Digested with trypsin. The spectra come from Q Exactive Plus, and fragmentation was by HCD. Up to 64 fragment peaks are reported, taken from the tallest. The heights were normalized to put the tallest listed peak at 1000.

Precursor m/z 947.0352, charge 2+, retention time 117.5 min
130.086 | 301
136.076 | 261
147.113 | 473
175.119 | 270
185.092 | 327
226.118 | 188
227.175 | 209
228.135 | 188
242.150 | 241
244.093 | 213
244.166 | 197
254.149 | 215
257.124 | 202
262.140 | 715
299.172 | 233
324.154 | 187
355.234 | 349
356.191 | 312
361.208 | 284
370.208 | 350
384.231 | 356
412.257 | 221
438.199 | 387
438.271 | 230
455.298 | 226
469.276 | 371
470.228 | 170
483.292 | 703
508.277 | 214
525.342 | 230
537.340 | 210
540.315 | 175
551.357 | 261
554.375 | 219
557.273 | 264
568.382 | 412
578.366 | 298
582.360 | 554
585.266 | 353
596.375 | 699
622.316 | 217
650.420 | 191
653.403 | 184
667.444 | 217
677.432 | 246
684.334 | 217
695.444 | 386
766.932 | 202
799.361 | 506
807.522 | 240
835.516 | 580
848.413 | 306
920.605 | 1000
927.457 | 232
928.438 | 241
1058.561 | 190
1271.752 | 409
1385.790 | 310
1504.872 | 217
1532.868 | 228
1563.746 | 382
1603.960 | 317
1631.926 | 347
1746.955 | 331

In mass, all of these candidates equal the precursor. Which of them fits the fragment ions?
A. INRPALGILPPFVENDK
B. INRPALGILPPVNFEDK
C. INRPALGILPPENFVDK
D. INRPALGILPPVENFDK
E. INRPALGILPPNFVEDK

INRPALGILPPENFVDK, labeled C. The b and y ions that match come to 9 for A, 9 for B, 16 for C, 9 for D and 9 for E.

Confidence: 0.99
Ion assignments: y1 147.11; y2 262.14; y3 361.21; y4 508.28; y5 622.32; y7 848.41; y9 1058.56; b2 228.14; b3 384.23; b8 835.52; b12 1271.75; b13 1385.79; b14 1532.87; b14^2 766.93; b15 1631.93; b16 1746.96; y1-NH3 130.09; y8-H2O 927.46; y8-NH3 928.44; a8 807.52; a14 1504.87; internal-ALG 242.15; internal-PPE 324.15; internal-ALGI 355.23; internal-PPEN 438.20; internal-PPENF 585.27; internal-PPENFV 684.33